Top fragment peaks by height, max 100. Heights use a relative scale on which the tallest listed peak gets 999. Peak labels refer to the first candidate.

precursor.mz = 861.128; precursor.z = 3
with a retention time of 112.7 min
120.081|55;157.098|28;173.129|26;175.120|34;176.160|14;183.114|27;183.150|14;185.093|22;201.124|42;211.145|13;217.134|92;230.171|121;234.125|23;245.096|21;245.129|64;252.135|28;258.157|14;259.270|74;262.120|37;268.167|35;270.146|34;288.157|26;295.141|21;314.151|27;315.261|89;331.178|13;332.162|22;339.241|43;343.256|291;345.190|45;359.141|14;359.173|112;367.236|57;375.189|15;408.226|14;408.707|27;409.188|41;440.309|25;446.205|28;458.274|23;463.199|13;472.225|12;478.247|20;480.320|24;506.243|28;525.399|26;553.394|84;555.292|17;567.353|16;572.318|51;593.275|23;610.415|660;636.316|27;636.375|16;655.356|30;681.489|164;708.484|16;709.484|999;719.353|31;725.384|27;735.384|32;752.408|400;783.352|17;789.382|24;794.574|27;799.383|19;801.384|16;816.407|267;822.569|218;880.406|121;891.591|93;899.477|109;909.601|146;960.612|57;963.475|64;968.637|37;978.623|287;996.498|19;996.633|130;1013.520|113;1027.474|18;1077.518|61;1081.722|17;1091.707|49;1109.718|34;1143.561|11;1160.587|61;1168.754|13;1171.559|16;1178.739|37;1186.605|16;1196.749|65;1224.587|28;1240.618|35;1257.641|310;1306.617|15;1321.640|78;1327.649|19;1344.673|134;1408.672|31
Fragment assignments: 175.120: y(1)+ +R | 409.188: y(3)+ +SM[+15.9949] | 636.316: y(5)+ +NL | 783.352: y(6)+ +M[+15.9949] | 880.406: y(7)+ +P | 1027.474: y(8)+ +F | 343.256: b(1)+ +[+229.1629]-L | 440.309: b(2)+ +P | 553.394: b(3)+ +L | 610.415: b(4)+ +G | 709.484: b(5)+ +V | 822.569: b(6)+ +I | 909.601: b(7)+ +S | 996.633: b(8)+ +S | 1109.718: b(9)+ +I | 1196.749: b(10)+ +S | 258.157: y(2)-CH4SO+ | 345.190: y(3)-CH4SO+ | 458.274: y(4)-CH4SO+ | 572.318: y(5)-CH4SO+ | 719.353: y(6)-CH4SO+ | 816.407: y(7)-CH4SO+ | 963.475: y(8)-CH4SO+ | 1077.518: y(9)-CH4SO+ | 1224.587: y(10)-CH4SO+ | 1321.640: y(11)-CH4SO+ | 1408.672: y(12)-CH4SO+ | 891.591: b(7)-H2O+ | 978.623: b(8)-H2O+ | 1091.707: b(9)-H2O+ | 1178.739: b(10)-H2O+ | 315.261: a(1)+ | 525.399: a(3)+ | 681.489: a(5)+ | 794.574: a(6)+ | 968.637: a(8)+ | 1081.722: a(9)+ | 1168.754: a(10)+ | 157.098: internal-GV | 173.129: internal-IS-CO | 183.114: internal-IS-H2O | 183.150: internal-PL-CO | 185.093: internal-SP | 201.124: internal-IS | 211.145: internal-PL | 217.134: internal-PF-CO | 234.125: internal-FN-CO | 245.096: internal-PM[+15.9949] | 245.129: internal-PF | 262.120: internal-FN | 268.167: internal-PLG | 270.146: internal-ISS-H2O | 288.157: internal-ISS | 314.151: internal-SPF-H2O | 332.162: internal-SPF | 359.141: internal-PM[+15.9949]N | 359.173: internal-PFN | 367.236: internal-PLGV | 375.189: internal-SSIS | 446.205: internal-SPFN | 472.225: internal-PM[+15.9949]NL | 480.320: internal-PLGVI | 506.243: internal-PFNF | 567.353: internal-PLGVIS | 120.081: imm(F) | 230.171: whole tag
Candidates, best first: {"[+229.1629]-LPLGVISSISPFNFPM[+15.9949]NLSM[+15.9949]R": "99%"}
Bonds covered: 16 of 20
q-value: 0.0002
Protein match: Putative aldehyde dehydrogenase AldY (aldY, P94358)

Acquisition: The sample was taken from Bacillus subtilis PY79. Enzymatic digestion was performed using trypsin. Note that the instrument was Orbitrap Fusion.